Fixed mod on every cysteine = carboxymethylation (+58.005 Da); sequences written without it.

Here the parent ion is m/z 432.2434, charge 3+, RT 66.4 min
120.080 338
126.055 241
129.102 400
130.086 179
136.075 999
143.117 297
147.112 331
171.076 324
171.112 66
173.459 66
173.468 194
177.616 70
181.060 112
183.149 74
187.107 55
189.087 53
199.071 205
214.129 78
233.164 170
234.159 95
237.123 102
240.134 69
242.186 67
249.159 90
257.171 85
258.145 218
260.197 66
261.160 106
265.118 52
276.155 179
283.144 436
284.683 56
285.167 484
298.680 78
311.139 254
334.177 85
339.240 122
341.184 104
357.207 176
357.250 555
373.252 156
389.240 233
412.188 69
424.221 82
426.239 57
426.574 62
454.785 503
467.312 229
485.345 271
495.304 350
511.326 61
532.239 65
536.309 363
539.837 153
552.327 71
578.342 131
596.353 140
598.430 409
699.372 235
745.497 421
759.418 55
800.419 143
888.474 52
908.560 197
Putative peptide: GRAPLTYFLEK
How sure: high
Formula: C61H95N15O16; Monoisotopic mass: 1293.7081 Da; Bond coverage: 8 of 10; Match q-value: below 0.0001; Neutral mass: 1293.708 Da; Residues the ladder does not order: G1-R2, P4-L5
Matched peaks: Y immonium = 136.075 | b3 = 285.167 | y1-H2O = 129.102 | y4 = 536.309 | b5 = 495.304 | F immonium = 120.080 | y1 = 147.112 | y5 = 699.372 | y3 = 389.240 | a5 = 467.312 | y2-H2O = 258.145 | y2 = 276.155 | y1-NH3 = 130.086 | y6 = 800.419 | b6 = 596.353 | b6-H2O = 578.342 | y5-H2O^2 = 341.184 | a3 = 257.171 | int. YFL = 424.221 | b6^2 = 298.680 | b2 = 214.129 | int. TYF = 412.188 | precursor-H2O^3+i = 426.574 | precursor-H2O^3 = 426.239 | b7 = 759.418 | b8-H2O = 888.474
Looks chimeric with: ESGLYFIKPLK, 3+, precursor 432.25. Ions: y2 = 260.197 | y3 = 357.250 | y4 = 485.345 | y5 = 598.430 | y6 = 745.497 | y7 = 908.560

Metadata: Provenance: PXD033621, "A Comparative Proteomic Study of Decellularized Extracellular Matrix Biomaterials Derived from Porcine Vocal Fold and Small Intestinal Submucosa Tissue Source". Sample species: Sus scrofa. Sample details: material: vocal fold; treatment: native (not decellularized). Proteolysis was carried out with trypsin. Instrument used: Orbitrap Fusion.